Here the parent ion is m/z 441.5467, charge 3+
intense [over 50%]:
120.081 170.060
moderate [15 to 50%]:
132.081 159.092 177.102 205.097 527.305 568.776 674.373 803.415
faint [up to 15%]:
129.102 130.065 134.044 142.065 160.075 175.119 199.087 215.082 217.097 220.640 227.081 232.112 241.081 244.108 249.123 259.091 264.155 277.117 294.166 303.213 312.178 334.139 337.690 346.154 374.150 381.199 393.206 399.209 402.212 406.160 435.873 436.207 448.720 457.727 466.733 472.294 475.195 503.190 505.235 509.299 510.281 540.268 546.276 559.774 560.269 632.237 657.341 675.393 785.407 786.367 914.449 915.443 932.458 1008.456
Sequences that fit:
1) WGFEEFSHRK 0.99
Calculated monoisotopic mass: 1321.6204 Da; Error: -1.6 ppm; Cleavages seen: 8 of 9; Measured neutral mass: 1321.618 Da; Order taken from the database: R9-K10
Fragment ions:
  120.081 F immonium
  129.102 y1-H2O
  159.092 W immonium
  177.102 internal GF-CO
  205.097 internal GF
  220.640 y3^2+
  241.081 internal EE-H2O
  244.108 b2
  249.123 internal FE-CO
  259.091 internal EE
  264.155 y4^2+
  277.117 internal FE
  294.166 internal HR
  303.213 y2
  334.139 internal GFE
  337.690 y5^2+
  381.199 internal SHR
  393.206 y6-H2O^2+
  402.212 y6^2+
  406.160 internal FEE
  435.873 prec-NH3^3+
  436.207 prec-NH3^3+ isotope
  457.727 y7-H2O^2+
  466.733 y7^2+
  509.299 y4-H2O
  510.281 y4-NH3
  527.305 y4
  540.268 y8^2+
  559.774 y9-H2O^2+
  560.269 y9-NH3^2+
  568.776 y9^2+
  657.341 y5-NH3
  674.373 y5
  785.407 y6-H2O
  803.415 y6
  914.449 y7-H2O
  915.443 y7-H2O isotope
  932.458 y7

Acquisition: The analysed material came from Mycobacterium tuberculosis TBR27. Experimental condition: material: inner membrane domain fraction; medium: Middlebrook 7H9 with OADC. Cleaved with trypsin. The peptides were measured on Q Exactive.